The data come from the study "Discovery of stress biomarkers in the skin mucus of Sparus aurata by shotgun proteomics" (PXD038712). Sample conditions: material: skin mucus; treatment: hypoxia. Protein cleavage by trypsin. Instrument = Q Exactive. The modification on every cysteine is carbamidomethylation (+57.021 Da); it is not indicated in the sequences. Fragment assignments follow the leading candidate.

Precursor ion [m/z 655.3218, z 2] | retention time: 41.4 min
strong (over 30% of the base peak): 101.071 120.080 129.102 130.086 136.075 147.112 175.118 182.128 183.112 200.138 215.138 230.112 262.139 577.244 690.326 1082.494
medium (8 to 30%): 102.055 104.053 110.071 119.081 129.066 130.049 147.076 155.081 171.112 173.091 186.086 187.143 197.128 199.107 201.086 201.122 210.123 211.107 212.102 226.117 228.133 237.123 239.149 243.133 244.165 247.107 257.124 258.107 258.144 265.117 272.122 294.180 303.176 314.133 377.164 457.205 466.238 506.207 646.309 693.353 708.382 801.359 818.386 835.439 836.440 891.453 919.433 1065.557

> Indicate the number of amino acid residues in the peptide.
11 residues in total.

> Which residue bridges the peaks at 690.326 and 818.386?
The residue mass of glutamine (Q) is 128.059, which matches the gap of 128.060.

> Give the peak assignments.
147.112 [y1+] | 262.139 [y2+] | 377.164 [y3+] | 506.207 [y4+] | 577.244 [y5+] | 690.326 [y6+] | 818.386 [y7+] | 919.433 [y8+] | 1082.494 [y9+] | 228.133 [b2+] | 129.102 [y1-H2O+] | 130.086 [y1-NH3+] | 801.359 [y7-NH3+] | 210.123 [b2-H2O+] | 211.107 [b2-NH3+] | 101.071 [a1+] | 200.138 [a2+] | 646.309 [prec-H2O++] | 173.091 [int(AE-CO)] | 201.086 [int(AE)] | 212.102 [int(TQ-H2O)] | 230.112 [int(TQ)] | 237.123 [int(YT-CO)] | 247.107 [int(YT-H2O)] | 265.117 [int(YT)] | 102.055 [immonium E] | 136.075 [immonium Y]

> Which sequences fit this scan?
QVYTQLAEDDK - very likely, 90%

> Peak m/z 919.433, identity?
The ion observed at m/z 919.433 is y8+. It represents the last 8 residues (TQLAEDDK), charge 1+.

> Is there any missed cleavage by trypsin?
Zero missed sites.

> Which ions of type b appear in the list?
b2.